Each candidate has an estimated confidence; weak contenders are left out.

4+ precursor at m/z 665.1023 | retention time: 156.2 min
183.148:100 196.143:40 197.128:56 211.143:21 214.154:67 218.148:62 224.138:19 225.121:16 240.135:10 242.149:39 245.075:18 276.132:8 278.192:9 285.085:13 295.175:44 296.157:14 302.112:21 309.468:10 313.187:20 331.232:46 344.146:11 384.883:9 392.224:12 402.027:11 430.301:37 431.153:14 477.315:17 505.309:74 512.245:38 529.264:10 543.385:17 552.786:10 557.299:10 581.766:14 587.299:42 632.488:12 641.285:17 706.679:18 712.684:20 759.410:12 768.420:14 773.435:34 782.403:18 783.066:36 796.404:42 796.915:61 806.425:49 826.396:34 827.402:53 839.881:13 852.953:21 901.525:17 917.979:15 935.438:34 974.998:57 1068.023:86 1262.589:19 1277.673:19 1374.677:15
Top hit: QLAPIWDELGEKFNDKDDIVIAK
Reliability: near certain
Could also be: nothing close
Modifications: none | Theoretical neutral mass: 2656.3748 Da | Share of listed intensity explained: 63% | Backbone bonds with an ion: 13 of 22 | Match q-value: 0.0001 | Protein match: Protein disulfide-isomerase (MEDL_49254, A0A8S3TYR7) | Species: Mytilus edulis | Measured neutral mass: 2656.380 Da | Residues whose order the peaks leave open: Q1-L2, P4-I5, D7-E8, G10-K12, F13-D15, A22-K23
Peaks accounted for: 218.148 [y2 +AK]; 331.232 [y3 +I]; 430.301 [y4 +V]; 543.385 [y5 +I]; 773.435 [y7 +DD]; 901.525 [y8 +K]; 1277.673 [y11 +FND]; 796.404 [y14^2 +GEK]; 852.953 [y15^2 +L]; 974.998 [y17^2 +DE]; 1068.023 [y18^2 +W]; 782.403 [y20^3 +PI]; 242.149 [b2 +QL]; 313.187 [b3 +A]; 557.299 [y10-17^2]; 224.138 [b2-18]; 225.121 [b2-17]; 295.175 [b3-18]; 296.157 [b3-17]; 392.224 [b4-18]; 505.309 [b5-18]; 806.425 [b7-18]; 214.154 [a2]; 183.148 [internal-PI-28]; 211.143 [internal-PI]; 245.075 [internal-DE]; 302.112 [internal-WD]; 344.146 [internal-DDI]; 431.153 [internal-WDE]; 512.245 [internal-PIWD]; 641.285 [internal-PIWDE]

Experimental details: Species: Mytilus edulis. Sample conditions: material: digestive gland mitochondria; extract: phosphoprotein enrichment; treatment: hypoxia-reoxygenation (10 min anoxia, 15 min reoxygenation). The protein sample was treated with trypsin for digestion. The experiment used Q Exactive as its mass spectrometer.